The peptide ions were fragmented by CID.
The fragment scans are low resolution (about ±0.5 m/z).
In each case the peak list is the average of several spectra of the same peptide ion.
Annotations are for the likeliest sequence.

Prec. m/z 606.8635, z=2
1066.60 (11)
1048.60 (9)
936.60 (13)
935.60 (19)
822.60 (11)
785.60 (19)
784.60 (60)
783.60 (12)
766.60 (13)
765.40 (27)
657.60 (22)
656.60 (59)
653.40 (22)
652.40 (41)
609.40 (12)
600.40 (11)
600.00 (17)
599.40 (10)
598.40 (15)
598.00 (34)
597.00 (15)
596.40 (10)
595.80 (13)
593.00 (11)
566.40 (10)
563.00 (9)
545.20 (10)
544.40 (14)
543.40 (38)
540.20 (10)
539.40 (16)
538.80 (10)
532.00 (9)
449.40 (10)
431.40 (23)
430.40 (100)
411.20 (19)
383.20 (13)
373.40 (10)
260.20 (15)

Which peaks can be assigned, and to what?
260.20 y2; 373.40 y3; 411.20 b4-H2O; 430.40 y4; 431.40 y4 isotope; 449.40 y8++; 539.40 b5-H2O; 543.40 y5; 544.40 y5 isotope; 598.00 precursor-H2O++; 652.40 b6-H2O; 656.60 y6; 657.60 y6 isotope; 765.40 b7-H2O; 766.60 b7-H2O isotope; 783.60 b7; 784.60 y7; 785.60 y7 isotope; 822.60 b8-H2O; 935.60 b9-H2O; 1048.60 b10-H2O; 1066.60 b10

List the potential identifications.
EDALQLIGIIK (prob. 99%)

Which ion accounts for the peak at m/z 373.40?
m/z 373.40 is y3: the last 3 residues (IIK), charge 1+.

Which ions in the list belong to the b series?
b7 and b10.

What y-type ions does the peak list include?
y2, y3, y4, y5, y6, y7 and y8.